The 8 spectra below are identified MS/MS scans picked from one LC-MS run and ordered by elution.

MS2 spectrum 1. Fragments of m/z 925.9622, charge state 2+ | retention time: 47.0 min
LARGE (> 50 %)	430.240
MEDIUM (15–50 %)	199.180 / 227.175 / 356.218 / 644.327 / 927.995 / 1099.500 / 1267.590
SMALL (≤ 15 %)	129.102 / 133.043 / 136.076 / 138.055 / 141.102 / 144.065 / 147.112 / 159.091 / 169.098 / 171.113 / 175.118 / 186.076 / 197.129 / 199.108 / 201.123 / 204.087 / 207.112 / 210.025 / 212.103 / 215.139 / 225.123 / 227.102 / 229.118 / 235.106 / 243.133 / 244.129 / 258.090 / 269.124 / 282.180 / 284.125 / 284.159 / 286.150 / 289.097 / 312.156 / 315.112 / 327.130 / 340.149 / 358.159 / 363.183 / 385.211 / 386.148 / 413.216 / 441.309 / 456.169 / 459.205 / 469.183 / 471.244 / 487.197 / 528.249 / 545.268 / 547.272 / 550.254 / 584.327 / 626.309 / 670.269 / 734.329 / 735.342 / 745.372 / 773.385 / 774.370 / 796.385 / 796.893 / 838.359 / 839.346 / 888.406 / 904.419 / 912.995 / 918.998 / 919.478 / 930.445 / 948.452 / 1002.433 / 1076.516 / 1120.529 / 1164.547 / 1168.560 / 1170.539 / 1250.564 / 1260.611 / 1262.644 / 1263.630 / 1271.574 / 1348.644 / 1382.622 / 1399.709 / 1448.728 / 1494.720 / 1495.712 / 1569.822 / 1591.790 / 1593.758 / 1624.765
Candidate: LLELDPAPNDEVDPGTR - 0.99
Fragment matches: y1 (175.12), y4 (430.24), y5 (545.27), y7 (773.39), y8 (888.41), y10 (1099.50), y10++ (550.25), y11 (1170.54), y12 (1267.59), y13 (1382.62), y14 (1495.71), b2 (227.18), b3 (356.22), b5 (584.33), y4-NH3 (413.22), y12-NH3 (1250.56), a2 (199.18), int PA-CO (141.10), int PA (169.10), int LD-CO (201.12), int PN (212.10), int LE-CO (215.14), int LE-H2O (225.12), int LD (229.12), int LE (243.13), int DPA (284.13), int VDP (312.16), int PND (327.13), int ELD-H2O (340.15), int ELD (358.16), int PNDE (456.17), int LELD (471.24), int PNDEVD (670.27)

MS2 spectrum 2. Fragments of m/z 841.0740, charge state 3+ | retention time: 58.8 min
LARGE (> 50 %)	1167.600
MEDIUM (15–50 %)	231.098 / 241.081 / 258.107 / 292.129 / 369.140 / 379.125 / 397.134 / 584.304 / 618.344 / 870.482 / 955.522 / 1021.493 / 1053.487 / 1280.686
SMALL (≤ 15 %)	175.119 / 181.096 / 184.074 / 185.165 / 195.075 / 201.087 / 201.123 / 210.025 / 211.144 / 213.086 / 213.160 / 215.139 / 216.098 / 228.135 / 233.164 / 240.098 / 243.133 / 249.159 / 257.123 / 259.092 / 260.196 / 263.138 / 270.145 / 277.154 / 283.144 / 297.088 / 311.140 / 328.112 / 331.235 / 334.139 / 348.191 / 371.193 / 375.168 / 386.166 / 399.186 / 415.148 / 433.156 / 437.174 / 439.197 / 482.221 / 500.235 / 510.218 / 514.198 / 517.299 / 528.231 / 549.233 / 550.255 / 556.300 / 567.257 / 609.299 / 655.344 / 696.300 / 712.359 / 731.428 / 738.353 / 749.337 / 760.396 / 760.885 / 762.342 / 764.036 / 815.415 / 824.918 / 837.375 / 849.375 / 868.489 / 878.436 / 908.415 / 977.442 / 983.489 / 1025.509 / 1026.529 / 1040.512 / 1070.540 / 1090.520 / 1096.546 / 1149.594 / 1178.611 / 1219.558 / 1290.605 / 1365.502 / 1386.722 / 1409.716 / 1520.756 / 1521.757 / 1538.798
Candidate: EESSIFYQQELPDSHITGEALK - 0.99
Fragment matches: y2 (260.20), y3 (331.24), y5 (517.30), y6 (618.34), y7 (731.43), y8 (868.49), y9 (955.52), y10 (1070.54), y11 (1167.60), y11++ (584.30), y12 (1280.69), y13 (1409.72), b2 (259.09), b4 (433.16), y11-H2O (1149.59), y14-NH3 (1520.76), y14-H2O++ (760.40), y14-NH3++ (760.89), y15-NH3++ (824.92), b2-H2O (241.08), b3-H2O (328.11), b4-H2O (415.15), b5-H2O (528.23), a2 (231.10), int GEA-H2O (240.10), int GEA (258.11), int SIF (348.19), int QEL (371.19), int QQE (386.17), int PDSH (437.17), int FYQ (439.20), int YQQE (549.23), int FYQQ (567.26), y14-NH3 M+1 (1521.76)

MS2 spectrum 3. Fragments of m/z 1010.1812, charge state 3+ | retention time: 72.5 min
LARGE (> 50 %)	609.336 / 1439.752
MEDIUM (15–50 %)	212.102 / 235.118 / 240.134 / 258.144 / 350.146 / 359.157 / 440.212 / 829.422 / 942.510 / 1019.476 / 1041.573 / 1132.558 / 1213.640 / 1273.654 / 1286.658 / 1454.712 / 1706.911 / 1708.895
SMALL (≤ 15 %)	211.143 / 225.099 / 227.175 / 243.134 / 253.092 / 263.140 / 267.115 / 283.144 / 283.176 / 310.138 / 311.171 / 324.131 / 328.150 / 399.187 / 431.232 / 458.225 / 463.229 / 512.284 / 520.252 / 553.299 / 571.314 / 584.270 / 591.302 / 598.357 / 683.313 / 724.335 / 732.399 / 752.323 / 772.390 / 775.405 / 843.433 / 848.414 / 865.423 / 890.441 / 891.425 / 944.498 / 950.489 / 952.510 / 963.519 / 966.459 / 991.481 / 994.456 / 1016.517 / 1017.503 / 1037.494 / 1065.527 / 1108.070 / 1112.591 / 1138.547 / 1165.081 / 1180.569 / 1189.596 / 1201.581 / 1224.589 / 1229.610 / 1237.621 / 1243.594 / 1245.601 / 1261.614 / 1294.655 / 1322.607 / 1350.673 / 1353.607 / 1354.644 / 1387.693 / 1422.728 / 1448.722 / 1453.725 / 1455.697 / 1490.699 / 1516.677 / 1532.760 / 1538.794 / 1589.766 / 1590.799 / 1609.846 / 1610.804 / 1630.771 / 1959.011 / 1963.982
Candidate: VGTAEIEDALADHPAVPETAVIGYPHDIK - 0.99
Fragment matches: y4 (512.28), y5 (609.34), y6 (772.39), y7 (829.42), y8 (942.51), y9 (1041.57), y10 (1112.59), y11 (1213.64), y13 (1439.75), y14 (1538.79), y15 (1609.85), y16 (1706.91), y18 (1959.01), y22++ (1165.08), y23++ (1229.61), y25++ (1350.67), b3 (258.14), b5 (458.23), b6 (571.31), b13 (1322.61), b15 (1490.70), b16 (1589.77), y13-NH3 (1422.73), b3-H2O (240.13), b4-H2O (311.17), b5-H2O (440.21), b6-H2O (553.30), b24-H2O++ (1201.58), int DH-CO (225.10), int HP (235.12), int EI (243.13), int DH (253.09), int PET-H2O (310.14), int ADH (324.13), int PET (328.15), int DHP (350.15), int GTAE (359.16), int PETA (399.19), int PHDI (463.23)

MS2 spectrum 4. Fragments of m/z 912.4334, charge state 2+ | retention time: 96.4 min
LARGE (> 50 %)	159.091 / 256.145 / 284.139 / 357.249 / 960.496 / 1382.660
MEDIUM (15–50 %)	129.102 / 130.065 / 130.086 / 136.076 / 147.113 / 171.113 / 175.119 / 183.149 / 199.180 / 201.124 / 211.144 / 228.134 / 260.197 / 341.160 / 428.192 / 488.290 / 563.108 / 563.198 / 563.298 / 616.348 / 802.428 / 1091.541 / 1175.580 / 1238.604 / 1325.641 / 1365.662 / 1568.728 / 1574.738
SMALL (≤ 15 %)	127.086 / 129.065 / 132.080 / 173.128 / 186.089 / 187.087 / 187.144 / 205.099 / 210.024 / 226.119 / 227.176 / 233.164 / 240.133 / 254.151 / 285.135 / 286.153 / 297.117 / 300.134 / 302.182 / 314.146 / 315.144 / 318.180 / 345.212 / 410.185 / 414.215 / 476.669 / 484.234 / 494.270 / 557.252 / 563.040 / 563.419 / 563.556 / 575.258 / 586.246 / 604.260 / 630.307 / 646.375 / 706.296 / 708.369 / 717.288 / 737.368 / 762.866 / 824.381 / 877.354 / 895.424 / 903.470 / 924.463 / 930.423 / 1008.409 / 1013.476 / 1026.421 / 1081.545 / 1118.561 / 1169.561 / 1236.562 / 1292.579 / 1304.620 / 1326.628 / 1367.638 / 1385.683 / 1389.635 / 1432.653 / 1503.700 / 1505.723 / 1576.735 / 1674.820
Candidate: ASPWGSFMGTWQMPLK - 0.99
Fragment matches: y1 (147.11), y2 (260.20), y3 (357.25), y4 (488.29), y5 (616.35), y6 (802.43), y7 (903.47), y8 (960.50), y9 (1091.54), y10 (1238.60), y11 (1325.64), y12 (1382.66), y13 (1568.73), y1-H2O (129.10), y1-NH3 (130.09), a3 (228.13), int PWG (341.16), int SPWG (428.19), int PWGSF (575.26), int PWGSFM (706.30), imm W (159.09)

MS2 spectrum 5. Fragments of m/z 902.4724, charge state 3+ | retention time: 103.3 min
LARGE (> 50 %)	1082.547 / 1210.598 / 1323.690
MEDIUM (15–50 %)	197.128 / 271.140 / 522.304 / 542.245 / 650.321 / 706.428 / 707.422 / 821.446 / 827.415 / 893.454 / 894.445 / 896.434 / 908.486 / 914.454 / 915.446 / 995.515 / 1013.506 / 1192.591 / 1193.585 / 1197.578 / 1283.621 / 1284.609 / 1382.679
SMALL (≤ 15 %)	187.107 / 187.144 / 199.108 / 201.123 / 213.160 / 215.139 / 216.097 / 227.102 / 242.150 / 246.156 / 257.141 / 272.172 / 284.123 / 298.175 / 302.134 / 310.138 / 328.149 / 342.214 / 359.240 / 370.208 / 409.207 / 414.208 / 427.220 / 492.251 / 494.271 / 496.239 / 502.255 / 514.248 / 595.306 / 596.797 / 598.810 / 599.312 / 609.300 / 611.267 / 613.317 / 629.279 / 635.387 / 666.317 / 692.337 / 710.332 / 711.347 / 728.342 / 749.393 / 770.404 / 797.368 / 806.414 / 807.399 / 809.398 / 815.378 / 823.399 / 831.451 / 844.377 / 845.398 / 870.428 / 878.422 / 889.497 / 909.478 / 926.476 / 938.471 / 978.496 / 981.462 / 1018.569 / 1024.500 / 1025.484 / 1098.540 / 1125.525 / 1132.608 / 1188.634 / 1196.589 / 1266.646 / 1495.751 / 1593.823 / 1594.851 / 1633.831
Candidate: VSPETVDSVVVGNVLQSSSDAIYLAR - 0.99
Fragment matches: y2 (246.16), y3 (359.24), y4 (522.30), y5 (635.39), y6 (706.43), y7 (821.45), y8 (908.49), y9 (995.52), y10 (1082.55), y11 (1210.60), y12 (1323.69), y15 (1593.82), b2 (187.11), b5 (514.25), b6 (613.32), b7 (728.34), b8 (815.38), b9 (914.45), b10 (1013.51), y3-NH3 (342.21), y9-NH3 (978.50), y11-H2O (1192.59), y11-NH3 (1193.59), y11-H2O++ (596.80), b5-H2O (496.24), b6-H2O (595.31), b7-H2O (710.33), b8-H2O (797.37), b9-H2O (896.43), int PE-CO (199.11), int TV (201.12), int VL (213.16), int QS (216.10), int PE (227.10), int LQ (242.15), int VGN (271.14), int VDS-H2O (284.12), int VDS (302.13), int PET-H2O (310.14), int PET (328.15), int VVGN (370.21), int PETV (427.22), int PETVD (542.25), int PETVDS (629.28)

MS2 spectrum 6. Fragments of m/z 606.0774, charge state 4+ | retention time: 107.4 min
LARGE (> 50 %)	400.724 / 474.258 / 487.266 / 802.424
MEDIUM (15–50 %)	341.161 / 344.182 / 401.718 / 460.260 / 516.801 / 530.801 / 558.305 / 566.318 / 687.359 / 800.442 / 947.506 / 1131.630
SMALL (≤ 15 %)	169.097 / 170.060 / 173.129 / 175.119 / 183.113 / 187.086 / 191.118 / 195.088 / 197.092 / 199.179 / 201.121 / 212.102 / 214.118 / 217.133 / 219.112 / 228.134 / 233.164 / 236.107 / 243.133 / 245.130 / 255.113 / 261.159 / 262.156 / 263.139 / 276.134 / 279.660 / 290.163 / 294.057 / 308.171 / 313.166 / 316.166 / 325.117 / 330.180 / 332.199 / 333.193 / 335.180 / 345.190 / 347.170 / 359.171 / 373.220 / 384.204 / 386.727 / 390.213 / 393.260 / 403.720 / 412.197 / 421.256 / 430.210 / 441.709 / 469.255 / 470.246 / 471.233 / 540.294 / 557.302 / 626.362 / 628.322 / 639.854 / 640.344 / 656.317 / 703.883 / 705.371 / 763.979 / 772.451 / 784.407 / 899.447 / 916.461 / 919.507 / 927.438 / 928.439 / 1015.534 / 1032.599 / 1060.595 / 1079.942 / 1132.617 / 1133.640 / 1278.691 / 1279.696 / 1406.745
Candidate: HGLIHELFIAFQVNPFAPGWK - 0.99
Fragment matches: y2 (333.19), y3 (390.21), y4 (487.27), y6 (705.37), y7 (802.42), y7++ (401.72), y8 (916.46), y9 (1015.53), b2 (195.09), b3 (308.17), b4 (421.26), b5++ (279.66), b6 (687.36), b6++ (344.18), b7 (800.44), b7++ (400.72), b8 (947.51), b8++ (474.26), b9 (1060.60), b9++ (530.80), b10 (1131.63), b10++ (566.32), b11 (1278.69), b11++ (639.85), b12 (1406.75), b12++ (703.88), y2-NH3 (316.17), y4-H2O (469.26), y8-NH3 (899.45), b3-H2O (290.16), b6-H2O++ (335.18), a4 (393.26), a9 (1032.60), int AP (169.10), int AF-CO (191.12), int NP (212.10), int VN (214.12), int PF-CO (217.13), int AF (219.11), int QV (228.13), int LF-CO (233.16), int EL (243.13), int PF (245.13), int LF (261.16), int FQ (276.13), int FIA (332.20), int PGW (341.16), int AFQ (347.17), int NPF (359.17), int APGW (412.20), int NPFA (430.21), int PFAPGW (656.32), b11 M+1 (1279.70)

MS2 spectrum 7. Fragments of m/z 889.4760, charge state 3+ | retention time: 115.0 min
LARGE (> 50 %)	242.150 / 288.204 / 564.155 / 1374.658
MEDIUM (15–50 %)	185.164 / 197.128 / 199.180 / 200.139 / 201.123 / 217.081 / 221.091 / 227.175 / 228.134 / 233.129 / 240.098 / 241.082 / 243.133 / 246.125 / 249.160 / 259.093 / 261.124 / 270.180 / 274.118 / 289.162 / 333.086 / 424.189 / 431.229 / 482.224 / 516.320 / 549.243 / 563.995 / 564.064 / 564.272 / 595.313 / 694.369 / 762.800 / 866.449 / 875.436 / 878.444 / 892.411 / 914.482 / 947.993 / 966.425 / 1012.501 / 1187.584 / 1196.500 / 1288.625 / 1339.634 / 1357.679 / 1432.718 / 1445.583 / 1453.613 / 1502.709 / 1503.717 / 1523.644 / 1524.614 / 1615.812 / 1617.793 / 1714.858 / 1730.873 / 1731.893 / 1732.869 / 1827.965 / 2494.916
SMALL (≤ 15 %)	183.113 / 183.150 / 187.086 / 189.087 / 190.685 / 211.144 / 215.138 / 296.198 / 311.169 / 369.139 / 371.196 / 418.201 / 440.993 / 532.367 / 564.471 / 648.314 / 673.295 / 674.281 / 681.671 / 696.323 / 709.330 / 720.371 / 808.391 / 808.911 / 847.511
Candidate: VAAVQQEILVLQSQFHNLVMENR - 0.99
Fragment matches: y2 (289.16), y3 (418.20), y4 (549.24), y5 (648.31), y7 (875.44), y8 (1012.50), y11 (1374.66), y12 (1502.71), y13 (1615.81), y13++ (808.39), y14 (1714.86), y15 (1827.97), y15++ (914.48), b3 (242.15), y12 M+1 (1503.72)

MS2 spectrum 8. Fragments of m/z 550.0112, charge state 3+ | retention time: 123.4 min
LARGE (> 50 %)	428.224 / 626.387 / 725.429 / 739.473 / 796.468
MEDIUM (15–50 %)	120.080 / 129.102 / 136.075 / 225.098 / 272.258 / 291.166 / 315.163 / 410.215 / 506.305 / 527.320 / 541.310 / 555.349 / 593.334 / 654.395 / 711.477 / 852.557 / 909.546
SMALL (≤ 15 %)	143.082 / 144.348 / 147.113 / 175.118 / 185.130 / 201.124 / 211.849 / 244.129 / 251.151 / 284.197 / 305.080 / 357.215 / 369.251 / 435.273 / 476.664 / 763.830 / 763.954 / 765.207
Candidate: KDVLVAIIAALLHSGK - 0.99
Fragment matches: y1 (147.11), y3 (291.17), y4 (428.22), y5 (541.31), y6 (654.40), y7 (725.43), y8 (796.47), y9 (909.55), b2 (244.13), b5 (555.35), b6 (626.39), b7 (739.47), b8 (852.56), y1-H2O (129.10), y4-H2O (410.22), a7 (711.48), int AA (143.08), int AI (185.13), int HS (225.10), int LH (251.15), int LVA (284.20), int AIIA (369.25), int ALLH (435.27)

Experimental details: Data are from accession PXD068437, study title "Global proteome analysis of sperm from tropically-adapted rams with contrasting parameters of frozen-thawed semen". The specimen is from Ovis aries. Label-free shotgun proteomics of sperm from tropically adapted hair rams classified as high or low semen freezability based on the loss of post-thaw motility. Each ram contributed two pooled sperm samples, from odd- and even-numbered collection days, each run in technical duplicate. The aim was to find proteins linked to sperm cryotolerance. Washed sperm lysed in urea buffer, acetone-precipitated, reduced with DTT, alkylated with iodoacetamide, trypsin digested, C18 desalted; nano-UHPLC C18 with 170 min gradient, Q Exactive Plus, positive-mode DDA top-20 HCD, technical duplicates. Sample details: strain: hair sheep. The peptides come from proteins digested with trypsin. Run on Q Exactive Plus.